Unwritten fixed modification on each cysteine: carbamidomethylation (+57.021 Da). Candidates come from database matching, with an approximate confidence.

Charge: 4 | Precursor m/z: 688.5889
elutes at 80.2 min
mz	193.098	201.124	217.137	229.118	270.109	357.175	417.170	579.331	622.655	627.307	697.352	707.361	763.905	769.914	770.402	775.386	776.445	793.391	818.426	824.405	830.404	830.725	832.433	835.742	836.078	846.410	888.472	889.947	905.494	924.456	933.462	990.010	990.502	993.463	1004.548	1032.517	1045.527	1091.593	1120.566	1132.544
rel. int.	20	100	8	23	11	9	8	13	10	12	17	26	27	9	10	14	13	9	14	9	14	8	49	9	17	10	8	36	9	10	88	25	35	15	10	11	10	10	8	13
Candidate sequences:
1. DLQSSNQLSDHISSLFREDQIYR, probability 90%
Formula: C117H183N35O42; Calculated monoisotopic mass: 2750.3260 Da; Cleavages seen: 9 of 22; Protein: Glucose-6-phosphate 1-dehydrogenase (G6pdx, Q3TNL1); Position in protein: 176-198; Taxon: Mus musculus
Fragment ions: 201.12 = a2, 933.46 = y15^2, 832.43 = y13^2, 889.95 = y14^2, 763.91 = y12^2, 707.36 = y11^2, 990.01 = y16^2, 229.12 = b2, 579.33 = y4, 622.66 = y15^3, 924.46 = y15-H2O^2, 1045.53 = y17-NH3^2, 357.18 = b3

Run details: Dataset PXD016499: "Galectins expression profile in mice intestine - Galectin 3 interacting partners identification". The sample analysed here came from Mus musculus. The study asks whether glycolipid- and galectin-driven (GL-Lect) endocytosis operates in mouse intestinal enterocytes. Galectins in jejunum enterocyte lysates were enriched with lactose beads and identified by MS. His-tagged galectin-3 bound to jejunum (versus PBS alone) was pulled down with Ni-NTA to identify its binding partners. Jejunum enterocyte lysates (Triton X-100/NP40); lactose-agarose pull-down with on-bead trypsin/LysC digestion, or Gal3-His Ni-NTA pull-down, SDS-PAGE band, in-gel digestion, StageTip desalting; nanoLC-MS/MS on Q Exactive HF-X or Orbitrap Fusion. The sample: strain: C57BL/6; material: jejunum enterocytes. The protease here was trypsin. Peptides were fragmented with HCD.